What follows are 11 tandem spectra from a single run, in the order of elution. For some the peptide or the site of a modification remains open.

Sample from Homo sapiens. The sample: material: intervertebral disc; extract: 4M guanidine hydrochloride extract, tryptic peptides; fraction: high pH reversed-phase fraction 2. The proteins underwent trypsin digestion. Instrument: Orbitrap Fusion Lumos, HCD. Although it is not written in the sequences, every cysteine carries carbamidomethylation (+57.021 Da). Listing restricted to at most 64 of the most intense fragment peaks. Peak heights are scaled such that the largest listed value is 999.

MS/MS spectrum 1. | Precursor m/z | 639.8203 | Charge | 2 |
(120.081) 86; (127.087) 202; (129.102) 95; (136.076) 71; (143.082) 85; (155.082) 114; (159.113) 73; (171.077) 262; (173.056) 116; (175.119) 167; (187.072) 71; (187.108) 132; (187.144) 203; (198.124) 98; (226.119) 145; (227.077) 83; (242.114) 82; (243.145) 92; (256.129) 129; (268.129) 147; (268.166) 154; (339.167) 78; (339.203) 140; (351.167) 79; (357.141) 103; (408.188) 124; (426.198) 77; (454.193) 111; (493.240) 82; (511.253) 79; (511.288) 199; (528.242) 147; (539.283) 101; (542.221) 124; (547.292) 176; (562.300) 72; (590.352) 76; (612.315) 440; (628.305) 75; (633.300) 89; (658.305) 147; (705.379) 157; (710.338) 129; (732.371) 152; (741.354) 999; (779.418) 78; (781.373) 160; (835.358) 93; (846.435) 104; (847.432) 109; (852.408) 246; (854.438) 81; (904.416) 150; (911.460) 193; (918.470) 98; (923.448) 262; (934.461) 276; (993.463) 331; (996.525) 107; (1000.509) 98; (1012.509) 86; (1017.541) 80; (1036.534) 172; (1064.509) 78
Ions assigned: {"y7": 658.305, "y10 +PTH": 993.463, "b2 +VS": 187.108, "b8": 847.432, "b9 +A": 918.470, "b10 +V": 1017.541, "y2-18": 187.072, "b3-18": 268.166, "a2": 159.113}
Rank 1: VSVPTHPEAVGDA
ID confidence: 0.90
PTMs: none
Intensity explained: 13%
Cleavages seen: 6 of 12

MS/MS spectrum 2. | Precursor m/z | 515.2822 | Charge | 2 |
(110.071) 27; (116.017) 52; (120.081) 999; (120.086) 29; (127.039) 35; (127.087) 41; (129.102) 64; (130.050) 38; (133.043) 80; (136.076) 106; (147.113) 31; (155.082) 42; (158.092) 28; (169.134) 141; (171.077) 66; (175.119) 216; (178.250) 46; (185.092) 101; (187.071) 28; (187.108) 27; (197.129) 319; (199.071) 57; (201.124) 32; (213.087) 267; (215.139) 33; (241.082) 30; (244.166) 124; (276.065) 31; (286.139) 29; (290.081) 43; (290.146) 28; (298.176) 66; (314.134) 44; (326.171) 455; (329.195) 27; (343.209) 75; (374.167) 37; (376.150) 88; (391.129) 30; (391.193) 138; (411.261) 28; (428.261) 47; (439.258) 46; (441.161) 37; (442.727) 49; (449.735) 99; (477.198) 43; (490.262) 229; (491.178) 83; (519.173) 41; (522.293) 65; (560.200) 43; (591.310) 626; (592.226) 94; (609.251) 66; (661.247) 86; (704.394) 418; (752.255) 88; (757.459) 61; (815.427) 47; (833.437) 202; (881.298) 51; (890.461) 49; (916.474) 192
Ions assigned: {"y1 +R": 175.119, "y2 +D": 290.146, "y3 +T": 391.193, "y4 +V": 490.262, "y5 +T": 591.310, "y6 +L": 704.394, "y7 +E": 833.437, "y8 +G": 890.461, "b2 +[+26.0157]-LG": 197.129, "b3 +E": 326.171, "b4 +L": 439.258, "y1-17": 158.092, "y3-17": 374.167, "y7-18": 815.427, "b5-18": 522.293, "a2": 169.134, "a3": 298.176, "a4": 411.261, "int(GE)": 187.071, "int(TV)": 201.124, "int(LT)": 215.139}
Rank 1: [+26.0157]-LGELTVTDR
ID confidence: 0.85
PTMs: an acetaldehyde adduct on the N-terminus
Intensity explained: 47%
Cleavages seen: 8 of 8

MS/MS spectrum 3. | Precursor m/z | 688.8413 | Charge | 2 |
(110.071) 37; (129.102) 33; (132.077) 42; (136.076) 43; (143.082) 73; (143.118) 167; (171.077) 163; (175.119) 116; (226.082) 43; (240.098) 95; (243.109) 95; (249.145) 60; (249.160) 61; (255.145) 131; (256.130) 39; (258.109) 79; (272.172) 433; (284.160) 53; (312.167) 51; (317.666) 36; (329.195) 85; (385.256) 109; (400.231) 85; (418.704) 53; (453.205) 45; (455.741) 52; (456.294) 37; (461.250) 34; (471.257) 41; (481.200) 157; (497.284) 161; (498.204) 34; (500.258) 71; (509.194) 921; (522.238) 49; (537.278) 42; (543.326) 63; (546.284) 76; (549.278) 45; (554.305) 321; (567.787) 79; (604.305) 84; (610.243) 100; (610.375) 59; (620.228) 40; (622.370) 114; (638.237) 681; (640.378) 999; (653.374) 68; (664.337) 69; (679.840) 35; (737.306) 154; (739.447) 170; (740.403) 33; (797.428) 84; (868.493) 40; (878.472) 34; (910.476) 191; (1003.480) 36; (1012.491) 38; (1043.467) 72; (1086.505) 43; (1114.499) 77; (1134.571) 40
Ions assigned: {"y1 +R": 175.119, "y2 +P": 272.172, "y3 +L": 385.256, "y4 +A": 456.294, "y5 +S": 543.326, "y6 +P": 640.378, "y7 +V": 739.447, "y8 +E": 868.493, "y10 +LE[+23.9581]": 1134.571, "y10^2+": 567.787, "b2 +NQ": 243.109, "b4 +LE[+23.9581]": 509.194, "b5 +E": 638.237, "b6 +V": 737.306, "y2-17": 255.145, "y6-18": 622.370, "y9-18": 1003.480, "b2-17": 226.082, "b5-18": 620.228, "a4": 481.200, "a5": 610.243, "p-18^2+": 679.840, "int(PSA)": 256.130, "int(VPS)": 284.160}
Rank 1: NQLEEVPSALPR and an aluminium ion in place of three protons (+23.958 Da), position not fixed by the fragments
ID confidence: 0.90

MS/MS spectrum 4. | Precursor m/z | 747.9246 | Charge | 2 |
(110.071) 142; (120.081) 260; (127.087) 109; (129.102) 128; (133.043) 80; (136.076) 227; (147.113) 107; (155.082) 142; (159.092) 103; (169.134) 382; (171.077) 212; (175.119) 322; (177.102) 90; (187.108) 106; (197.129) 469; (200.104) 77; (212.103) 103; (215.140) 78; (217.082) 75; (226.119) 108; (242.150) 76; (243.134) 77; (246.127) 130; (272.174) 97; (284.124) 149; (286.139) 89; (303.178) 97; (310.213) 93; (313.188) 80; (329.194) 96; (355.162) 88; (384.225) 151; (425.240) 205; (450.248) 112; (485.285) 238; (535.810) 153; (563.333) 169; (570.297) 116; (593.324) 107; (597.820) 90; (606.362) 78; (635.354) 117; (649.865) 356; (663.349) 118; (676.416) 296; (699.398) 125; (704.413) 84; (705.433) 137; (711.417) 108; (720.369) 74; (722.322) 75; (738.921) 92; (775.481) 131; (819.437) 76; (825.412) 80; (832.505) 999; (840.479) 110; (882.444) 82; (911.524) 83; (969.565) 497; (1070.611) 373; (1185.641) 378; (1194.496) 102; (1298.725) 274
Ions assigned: {"y1 +R": 175.119, "y3 +GA": 303.178, "y4 +F": 450.248, "y5 +I": 563.333, "y6 +I": 676.416, "y7 +V": 775.481, "y8 +G": 832.505, "y9 +H": 969.565, "y9^2+": 485.285, "y10 +T": 1070.611, "y10^2+": 535.810, "y11 +D": 1185.641, "y11^2+": 593.324, "y12 +L": 1298.725, "y12^2+": 649.865, "y13^2+ +V": 699.398, "b2 +PV": 197.129, "b3 +L": 310.213, "b4 +D": 425.240, "b6 +TH": 663.349, "b7 +G": 720.369, "b8 +V": 819.437, "a2": 169.134, "a6": 635.354, "p-18^2+": 738.921, "int(DT)": 217.082, "immonium H": 110.071, "immonium F": 120.081}
Rank 1: PVLDTHGVIIFGAR
ID confidence: 0.99
PTMs: none
Intensity explained: 64%
Cleavages seen: 12 of 13

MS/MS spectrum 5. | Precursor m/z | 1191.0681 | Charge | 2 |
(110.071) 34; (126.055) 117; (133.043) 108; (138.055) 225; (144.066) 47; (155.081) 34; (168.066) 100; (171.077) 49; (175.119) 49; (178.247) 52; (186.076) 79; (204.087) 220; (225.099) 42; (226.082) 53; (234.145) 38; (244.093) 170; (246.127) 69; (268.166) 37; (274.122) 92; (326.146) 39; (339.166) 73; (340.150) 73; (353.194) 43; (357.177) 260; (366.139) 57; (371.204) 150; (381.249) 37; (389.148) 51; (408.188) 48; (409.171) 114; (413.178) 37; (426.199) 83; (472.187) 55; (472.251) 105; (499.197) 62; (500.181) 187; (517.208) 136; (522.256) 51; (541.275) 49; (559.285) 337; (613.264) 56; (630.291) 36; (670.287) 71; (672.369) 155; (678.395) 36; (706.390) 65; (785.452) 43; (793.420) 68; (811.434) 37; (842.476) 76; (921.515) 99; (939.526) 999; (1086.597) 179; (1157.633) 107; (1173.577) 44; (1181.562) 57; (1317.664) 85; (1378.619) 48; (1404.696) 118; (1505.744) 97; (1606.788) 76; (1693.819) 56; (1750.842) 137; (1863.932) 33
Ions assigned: {"y2 +SK": 234.145, "y3 +H": 371.204, "y4 +T": 472.251, "y5 +S": 559.285, "y6 +I": 672.369, "y7 +L": 785.452, "y8 +G": 842.476, "y9 +P": 939.526, "y10 +F": 1086.597, "y11 +A": 1157.633, "y12 +C": 1317.664, "y13 +S": 1404.696, "y14 +T": 1505.744, "y15 +T": 1606.788, "y16 +S": 1693.819, "y17 +G": 1750.842, "y18 +L": 1863.932, "b2 +QD": 244.093, "b3 +L": 357.177, "b4 +C": 517.208, "b5 +L": 630.291, "y3-18": 353.194, "y5-18": 541.275, "y9-18": 921.515, "b2-18": 226.082, "b3-18": 339.166, "b3-17": 340.150, "b4-18": 499.197, "b4-17": 500.181, "b5-17": 613.264, "b6-17": 670.287, "p-18^2+": 1181.562, "int(PG)": 155.081, "int(HS)": 225.099, "int(LC-28)": 246.127, "int(PGL)": 268.166, "int(LC)": 274.122, "int(STH)": 326.146, "int(PGLI)": 381.249, "int(DLC)": 389.148, "int(STHS)": 413.178, "immonium H": 110.071, "immonium C(cam)": 133.043}
Rank 1: QDLCLGSTTSCAFPGLISTHSK via the M+1 peak
ID confidence: 0.99
PTMs: only the fixed ones
Intensity explained: 74%
Cleavages seen: 19 of 21

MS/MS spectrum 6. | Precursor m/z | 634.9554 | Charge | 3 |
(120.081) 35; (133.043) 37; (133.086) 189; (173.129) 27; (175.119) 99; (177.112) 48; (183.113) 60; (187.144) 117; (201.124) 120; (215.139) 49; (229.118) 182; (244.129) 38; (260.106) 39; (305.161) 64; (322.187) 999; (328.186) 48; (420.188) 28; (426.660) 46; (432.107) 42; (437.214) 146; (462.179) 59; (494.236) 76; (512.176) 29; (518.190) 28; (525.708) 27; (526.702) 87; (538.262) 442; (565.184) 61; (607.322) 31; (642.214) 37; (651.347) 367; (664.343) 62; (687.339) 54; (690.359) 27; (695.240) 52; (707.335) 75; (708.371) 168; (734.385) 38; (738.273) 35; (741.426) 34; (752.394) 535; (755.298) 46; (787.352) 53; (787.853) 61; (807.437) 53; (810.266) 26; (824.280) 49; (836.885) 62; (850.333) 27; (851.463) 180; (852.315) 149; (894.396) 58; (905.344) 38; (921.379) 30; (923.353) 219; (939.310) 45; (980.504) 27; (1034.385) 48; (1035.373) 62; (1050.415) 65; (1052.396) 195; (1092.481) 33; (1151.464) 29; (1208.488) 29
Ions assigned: {"y1 +R": 175.119, "y2 +F": 322.187, "y3 +D": 437.214, "y4 +T": 538.262, "y5 +L": 651.347, "y6 +T": 752.394, "y7 +V": 851.463, "y8 +E": 980.504, "b2 +ID": 229.118, "b3 +V": 328.186, "b6 +CPE[+23.9581]": 738.273, "b7 +N": 852.315, "b8 +A": 923.353, "b9 +E": 1052.396, "b10 +V": 1151.464, "y2-17": 305.161, "y3-17": 420.188, "y6-18": 734.385, "b8-18": 905.344, "b9-18": 1034.385, "b9-17": 1035.373, "a2": 201.124, "int(TL-28)": 187.144, "int(TL)": 215.139, "int(VC)": 260.106, "int(PE[+23.9581]NAE)": 565.184, "immonium F": 120.081, "immonium C(cam)": 133.043}
Rank 1: IDVCPENAEVTLTDFR with an aluminium ion in place of three protons (+23.958 Da) (unlocalised)
ID confidence: 0.90

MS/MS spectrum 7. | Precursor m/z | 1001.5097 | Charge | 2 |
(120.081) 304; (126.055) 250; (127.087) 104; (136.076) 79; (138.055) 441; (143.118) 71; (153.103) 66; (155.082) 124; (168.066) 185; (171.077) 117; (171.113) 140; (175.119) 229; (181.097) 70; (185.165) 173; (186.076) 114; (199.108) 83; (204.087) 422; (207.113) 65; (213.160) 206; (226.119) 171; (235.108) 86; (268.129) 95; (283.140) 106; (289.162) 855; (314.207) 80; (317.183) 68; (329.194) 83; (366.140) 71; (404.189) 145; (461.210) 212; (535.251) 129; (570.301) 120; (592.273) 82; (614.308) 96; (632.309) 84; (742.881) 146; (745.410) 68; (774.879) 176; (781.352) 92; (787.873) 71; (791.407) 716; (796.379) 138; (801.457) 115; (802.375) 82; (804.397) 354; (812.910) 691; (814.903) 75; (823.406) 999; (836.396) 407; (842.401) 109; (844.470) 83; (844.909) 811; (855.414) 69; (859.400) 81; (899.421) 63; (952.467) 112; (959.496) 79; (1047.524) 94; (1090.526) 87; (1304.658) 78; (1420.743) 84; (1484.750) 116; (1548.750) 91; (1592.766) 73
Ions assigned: {"y1 +R": 175.119, "y2 +N": 289.162, "y3 +D": 404.189, "y4 +G": 461.210, "y5 +K[+43.0058]": 632.309, "y7 +VL": 844.470, "y8 +D": 959.496, "y9 +M": 1090.526, "y14^2+": 796.379, "y15^2+ +P": 844.909, "b2 +VL": 213.160, "b3 +T": 314.207, "y14-17^2+": 787.873, "y15-64^2+": 812.910, "y15-17^2+": 836.396, "b15-17^2+": 791.407, "a2": 185.165}
Rank 1: VLTPPM[+15.9949]GTVMDVLK[+43.0058]GDNR
ID confidence: 0.65
Other candidates: VLTPPMGTVM[+15.9949]DVLK[+43.0058]GDNR [0.05]; VLTPP[+15.9949]MGTVMDVLK[+43.0058]GDNR [0.05]

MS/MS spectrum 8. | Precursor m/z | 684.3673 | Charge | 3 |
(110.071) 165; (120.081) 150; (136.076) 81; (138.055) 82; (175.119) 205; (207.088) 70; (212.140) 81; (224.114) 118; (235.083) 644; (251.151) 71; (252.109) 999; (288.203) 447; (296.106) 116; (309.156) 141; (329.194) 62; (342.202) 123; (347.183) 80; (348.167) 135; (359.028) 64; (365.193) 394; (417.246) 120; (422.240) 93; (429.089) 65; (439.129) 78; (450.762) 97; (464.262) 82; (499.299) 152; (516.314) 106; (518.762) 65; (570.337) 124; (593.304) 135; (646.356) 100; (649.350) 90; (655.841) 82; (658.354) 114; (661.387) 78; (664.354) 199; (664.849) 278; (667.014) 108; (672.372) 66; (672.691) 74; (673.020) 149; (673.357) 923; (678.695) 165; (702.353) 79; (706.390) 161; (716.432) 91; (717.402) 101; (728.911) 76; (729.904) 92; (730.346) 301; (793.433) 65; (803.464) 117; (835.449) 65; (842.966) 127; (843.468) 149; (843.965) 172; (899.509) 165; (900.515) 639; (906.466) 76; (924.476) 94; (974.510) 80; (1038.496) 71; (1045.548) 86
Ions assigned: no assignments
Rank 1: unknown

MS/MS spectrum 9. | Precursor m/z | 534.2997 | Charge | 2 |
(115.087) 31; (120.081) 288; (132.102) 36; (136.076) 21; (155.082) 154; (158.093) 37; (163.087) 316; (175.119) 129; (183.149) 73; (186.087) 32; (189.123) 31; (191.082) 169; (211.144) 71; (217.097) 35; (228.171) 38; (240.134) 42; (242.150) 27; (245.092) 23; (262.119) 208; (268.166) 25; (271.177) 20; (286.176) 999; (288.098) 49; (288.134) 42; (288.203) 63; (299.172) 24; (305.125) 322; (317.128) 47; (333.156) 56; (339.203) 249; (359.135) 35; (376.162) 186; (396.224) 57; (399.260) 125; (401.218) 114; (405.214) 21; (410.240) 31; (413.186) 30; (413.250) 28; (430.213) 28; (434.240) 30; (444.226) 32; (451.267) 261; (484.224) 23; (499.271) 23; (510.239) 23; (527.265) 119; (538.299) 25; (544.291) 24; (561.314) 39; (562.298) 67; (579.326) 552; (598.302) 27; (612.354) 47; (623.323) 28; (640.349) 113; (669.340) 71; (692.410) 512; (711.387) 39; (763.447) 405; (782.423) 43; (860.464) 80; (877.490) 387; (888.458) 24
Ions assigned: {"y1 +L": 132.102, "y2 +G": 189.123, "y3 +P": 286.176, "y4 +L": 399.260, "b3 +AAP": 240.134, "b6 +LQG": 538.299, "b7 +M": 669.340, "b8 +L": 782.423, "y3-18": 268.166, "a2": 115.087}
Rank 1: AAPLQGMLPGL
ID confidence: 0.98
PTMs: none
Intensity explained: 20%
Cleavages seen: 6 of 10

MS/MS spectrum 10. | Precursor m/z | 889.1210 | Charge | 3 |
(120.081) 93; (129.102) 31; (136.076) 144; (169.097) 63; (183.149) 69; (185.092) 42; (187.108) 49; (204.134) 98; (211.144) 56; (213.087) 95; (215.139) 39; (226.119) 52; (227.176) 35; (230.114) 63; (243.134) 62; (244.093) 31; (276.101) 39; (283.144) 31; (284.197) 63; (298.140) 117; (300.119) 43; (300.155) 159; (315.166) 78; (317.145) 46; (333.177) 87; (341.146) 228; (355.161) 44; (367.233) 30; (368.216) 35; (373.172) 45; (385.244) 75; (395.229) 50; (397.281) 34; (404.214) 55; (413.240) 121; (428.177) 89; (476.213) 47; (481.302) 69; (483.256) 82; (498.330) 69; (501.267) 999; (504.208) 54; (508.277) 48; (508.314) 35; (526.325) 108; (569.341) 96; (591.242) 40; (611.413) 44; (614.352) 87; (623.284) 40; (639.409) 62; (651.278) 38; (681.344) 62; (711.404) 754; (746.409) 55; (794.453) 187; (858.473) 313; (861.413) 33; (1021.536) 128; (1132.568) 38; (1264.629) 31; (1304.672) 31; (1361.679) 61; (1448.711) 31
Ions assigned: {"y2 +GK": 204.134, "y3 +E": 333.177, "y4 +A": 404.214, "y5 +P": 501.267, "y6 +L": 614.352, "y7 +P": 711.404, "y8 +F": 858.473, "y9 +Y": 1021.536, "y11 +N[+0.9840]Q": 1264.629, "y12 +P": 1361.679, "y12^2+": 681.344, "y13 +S": 1448.711, "b2 +LE": 243.134, "b3 +G": 300.155, "b4 +L": 413.240, "b5 +L": 526.325, "b6 +L": 639.409, "b13": 1304.672, "y1-18": 129.102, "y2-17": 187.108, "y3-18": 315.166, "y5-18": 483.256, "y10-17": 1132.568, "b4-18": 395.229, "b5-18": 508.314, "a2": 215.139, "a4": 385.244, "a5": 498.330, "a6": 611.413, "int(PA)": 169.097, "int(PL-28)": 183.149, "int(SP)": 185.092, "int(PL)": 211.144, "int(PN[+0.9840])": 213.087, "int(LL)": 227.176, "int(N[+0.9840]Q)": 244.093, "int(GLL)": 284.197, "int(PAE)": 298.140, "int(SPN[+0.9840])": 300.119, "int(PN[+0.9840]Q)": 341.146, "int(PAEG)": 355.161, "int(GLLL)": 397.281, "int(SPN[+0.9840]Q)": 428.177, "int(PN[+0.9840]QY)": 504.208, "int(PLPAE)": 508.277, "int(PN[+0.9840]QYF)": 651.278, "immonium F": 120.081, "immonium Y": 136.076}
Rank 1: LEGLLLGYGSN[+0.9840]VSPN[+0.9840]QYFPLPAEGK
ID confidence: 0.60
Other candidates: LEGLLLGYGSN[+0.9840]VSPNQ[+0.9840]YFPLPAEGK [0.20]; LEGLLLGYGSNVSPN[+0.9840]QYFPLPAEGK via the M+1 peak [0.15]

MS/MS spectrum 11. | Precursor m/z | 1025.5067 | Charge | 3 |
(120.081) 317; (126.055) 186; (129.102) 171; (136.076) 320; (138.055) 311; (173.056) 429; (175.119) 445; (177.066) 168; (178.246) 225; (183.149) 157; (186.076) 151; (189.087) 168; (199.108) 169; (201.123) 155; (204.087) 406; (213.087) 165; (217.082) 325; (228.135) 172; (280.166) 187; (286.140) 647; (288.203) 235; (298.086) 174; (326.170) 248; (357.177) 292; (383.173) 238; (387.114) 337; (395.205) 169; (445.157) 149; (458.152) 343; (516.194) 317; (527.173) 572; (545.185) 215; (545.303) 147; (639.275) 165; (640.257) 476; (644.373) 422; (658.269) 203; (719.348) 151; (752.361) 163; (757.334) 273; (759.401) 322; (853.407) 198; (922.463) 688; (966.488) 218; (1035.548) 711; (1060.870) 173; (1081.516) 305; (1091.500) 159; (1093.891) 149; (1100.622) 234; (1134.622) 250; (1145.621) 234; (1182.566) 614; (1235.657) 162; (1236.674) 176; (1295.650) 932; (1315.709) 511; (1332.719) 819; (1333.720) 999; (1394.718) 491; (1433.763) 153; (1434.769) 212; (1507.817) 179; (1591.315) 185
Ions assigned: {"y1 +R": 175.119, "y2 +L": 288.203, "y4 +QE": 545.303, "y5 +V": 644.373, "y6 +D": 759.401, "y7 +Y": 922.463, "y8 +L": 1035.548, "y9 +V": 1134.622, "y10 +T": 1235.657, "y11 +P": 1332.719, "y12 +T": 1433.763, "b2 +SE": 217.082, "b10": 1091.500, "a2": 189.087, "int(EQV)": 357.177, "immonium F": 120.081, "immonium Y": 136.076, "y11 isotope": 1333.720, "y12 isotope": 1434.769}
Rank 1: SELSGNFEQVIVGM[+15.9949]MTPTVLYDVQELR via the M+3 peak
ID confidence: 0.50
Other candidates: SELSGNFEQVIVGMM[+15.9949]TPTVLYDVQELR via the M+3 peak [0.45]